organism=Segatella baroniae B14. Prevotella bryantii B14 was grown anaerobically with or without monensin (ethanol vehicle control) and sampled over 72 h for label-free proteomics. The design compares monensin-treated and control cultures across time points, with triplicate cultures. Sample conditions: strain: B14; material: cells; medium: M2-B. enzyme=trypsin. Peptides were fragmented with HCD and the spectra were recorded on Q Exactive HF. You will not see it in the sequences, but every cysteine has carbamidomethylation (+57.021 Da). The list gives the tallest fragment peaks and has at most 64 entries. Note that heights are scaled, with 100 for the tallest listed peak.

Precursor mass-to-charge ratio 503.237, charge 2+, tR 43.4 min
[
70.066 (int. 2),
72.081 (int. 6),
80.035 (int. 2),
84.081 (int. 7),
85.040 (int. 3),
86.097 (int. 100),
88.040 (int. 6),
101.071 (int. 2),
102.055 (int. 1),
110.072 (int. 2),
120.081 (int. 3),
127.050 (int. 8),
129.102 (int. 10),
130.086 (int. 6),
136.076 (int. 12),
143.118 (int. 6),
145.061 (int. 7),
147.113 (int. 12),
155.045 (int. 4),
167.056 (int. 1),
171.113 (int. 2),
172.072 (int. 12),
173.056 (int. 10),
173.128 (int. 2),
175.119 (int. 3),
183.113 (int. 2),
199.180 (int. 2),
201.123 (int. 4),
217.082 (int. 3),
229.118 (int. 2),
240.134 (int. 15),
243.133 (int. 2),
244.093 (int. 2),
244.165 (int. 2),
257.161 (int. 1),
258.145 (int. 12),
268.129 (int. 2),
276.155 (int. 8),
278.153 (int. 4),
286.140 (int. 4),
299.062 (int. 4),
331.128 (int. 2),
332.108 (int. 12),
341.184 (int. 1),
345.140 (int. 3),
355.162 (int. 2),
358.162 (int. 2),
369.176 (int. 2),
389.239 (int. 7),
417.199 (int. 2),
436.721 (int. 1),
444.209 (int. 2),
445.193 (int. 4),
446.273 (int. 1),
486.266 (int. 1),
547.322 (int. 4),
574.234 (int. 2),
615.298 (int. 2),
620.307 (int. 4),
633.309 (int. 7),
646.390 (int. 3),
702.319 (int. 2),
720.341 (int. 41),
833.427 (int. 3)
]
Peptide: DGLSEDLEK (confidence 90%)
Mods: none | Elemental formula: C41H68N10O19 | Monoisotopic mass: 1004.4662 Da | Protein: Ribosome-recycling factor (frr, D8DZX2) | Residues: 147-155 | Precursor neutral mass: 1004.459 Da
Fragment assignments: 84.081 = imm K-NH3 | 86.097 = imm L/I | 88.040 = a1 | 102.055 = imm E | 129.102 = y1-H2O | 130.086 = y1-NH3 | 143.118 = GL-CO internal | 145.061 = a2 | 147.113 = y1 | 155.045 = b2-H2O | 171.113 = GL internal | 173.056 = b2 | 173.128 = LS-CO internal | 183.113 = LS-H2O internal | 201.123 = LS internal | 217.082 = SE internal | 229.118 = DL internal | 243.133 = LE internal | 258.145 = a3 | 268.129 = b3-H2O | 276.155 = y2 | 286.140 = b3 | 332.108 = SED internal | 355.162 = b4-H2O | 358.162 = EDL internal | 389.239 = y3 | 436.721 = y8-H2O++ | 445.193 = LSED internal | 615.298 = y5-H2O | 633.309 = y5 | 720.341 = y6 | 833.427 = y7